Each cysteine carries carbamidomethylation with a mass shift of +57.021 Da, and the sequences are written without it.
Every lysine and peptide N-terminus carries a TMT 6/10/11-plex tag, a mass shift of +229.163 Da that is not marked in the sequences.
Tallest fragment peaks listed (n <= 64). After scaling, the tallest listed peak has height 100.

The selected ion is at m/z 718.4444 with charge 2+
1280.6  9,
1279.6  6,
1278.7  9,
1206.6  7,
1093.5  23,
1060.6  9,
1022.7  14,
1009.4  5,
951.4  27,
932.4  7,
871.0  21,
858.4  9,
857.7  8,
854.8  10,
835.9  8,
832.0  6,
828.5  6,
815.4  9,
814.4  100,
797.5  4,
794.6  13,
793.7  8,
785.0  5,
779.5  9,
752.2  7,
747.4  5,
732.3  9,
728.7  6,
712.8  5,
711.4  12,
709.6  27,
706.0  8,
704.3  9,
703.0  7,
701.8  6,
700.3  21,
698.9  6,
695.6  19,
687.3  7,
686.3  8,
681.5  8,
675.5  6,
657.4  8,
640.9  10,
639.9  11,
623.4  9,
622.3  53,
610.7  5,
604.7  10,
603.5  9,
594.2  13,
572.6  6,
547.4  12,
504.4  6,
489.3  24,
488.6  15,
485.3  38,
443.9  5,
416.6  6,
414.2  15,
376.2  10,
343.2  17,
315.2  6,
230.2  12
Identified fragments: 315.2 [a_1], 343.2 [b_1], 376.2 [y_1], 414.2 [b_2], 485.3 [b_3], 504.4 [y_2], 547.4 [y_8^2+], 603.5 [y_3], 622.3 [b_4], 623.4 [b_4 isotope], 700.3 [y_4-NH3], 709.6 [precursor-H2O^2+], 814.4 [y_5], 932.4 [b_7], 951.4 [y_6], 1060.6 [b_8], 1093.5 [y_8]
Peptide call: IAAHPNVQK
Est. probability: 99%
Modified residues: only the fixed ones
Chemical formula: C59[13C]8H112N16[15N]2O16
Calculated monoisotopic mass: 1434.8713 Da
Precursor mass error: +2.1 ppm
Cleavages seen: 7 of 8
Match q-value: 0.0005
Protein: Utrophin (UTRN, P46939)
Residues: 2197-2205
Taxon: Homo sapiens
Observed mass: 1434.874 Da

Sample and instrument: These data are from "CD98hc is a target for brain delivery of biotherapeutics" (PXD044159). The origin of the sample is Homo sapiens. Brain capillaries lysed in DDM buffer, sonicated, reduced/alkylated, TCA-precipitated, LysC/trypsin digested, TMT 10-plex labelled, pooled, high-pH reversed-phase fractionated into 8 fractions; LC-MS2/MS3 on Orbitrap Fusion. Enzyme: trypsin. Precursors were fragmented using CID; instrument: Orbitrap Fusion. Fragment m/z values are accurate only to about 0.5.